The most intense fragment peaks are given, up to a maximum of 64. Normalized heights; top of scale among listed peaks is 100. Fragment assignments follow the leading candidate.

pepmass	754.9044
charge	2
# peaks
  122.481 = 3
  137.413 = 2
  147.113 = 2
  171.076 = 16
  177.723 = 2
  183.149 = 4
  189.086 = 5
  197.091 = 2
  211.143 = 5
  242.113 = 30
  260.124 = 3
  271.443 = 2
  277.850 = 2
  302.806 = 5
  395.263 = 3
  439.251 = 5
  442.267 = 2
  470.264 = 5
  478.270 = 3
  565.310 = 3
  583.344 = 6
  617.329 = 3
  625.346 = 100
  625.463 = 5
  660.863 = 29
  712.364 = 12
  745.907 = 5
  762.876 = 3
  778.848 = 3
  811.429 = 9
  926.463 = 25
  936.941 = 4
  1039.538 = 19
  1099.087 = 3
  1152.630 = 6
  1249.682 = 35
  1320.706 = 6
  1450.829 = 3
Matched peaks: 147.113 y1 +K; 478.270 y4 +SML; 565.310 y5 +S; 712.364 y6 +F; 811.429 y7 +V; 926.463 y8 +D; 1039.538 y9 +L; 1152.630 y10 +L; 1249.682 y11 +P; 625.346 y11^2; 1320.706 y12 +A; 660.863 y12^2; 189.086 b2 +ST; 260.124 b3 +A; 470.264 b5 +PL; 583.344 b6 +L; 171.076 b2-H2O; 242.113 b3-H2O; 442.267 a5; 745.907 precursor-H2O^2; 183.149 PL-CO internal; 211.143 PL internal; 395.263 APLL internal; 439.251 PLLD internal
Possible identities:
1. STAPLLDVFSSMLK (near certain, 99%)
Mods: none | Elemental formula: C68H113N15O21S | Calculated mass: 1507.7956 Da | Precursor error: -0.9 ppm | Backbone bonds with an ion: 10 of 13 | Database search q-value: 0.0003 | Protein: Death-inducer obliterator 1 (DIDO1, Q9BTC0) | Residues: 825-838 | Taxon: Homo sapiens | Order taken from the database: S1-T2, S11-L13

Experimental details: Species sampled: Homo sapiens. Proteins were cut into peptides with trypsin. Mass spectrometer: Q Exactive HF-X.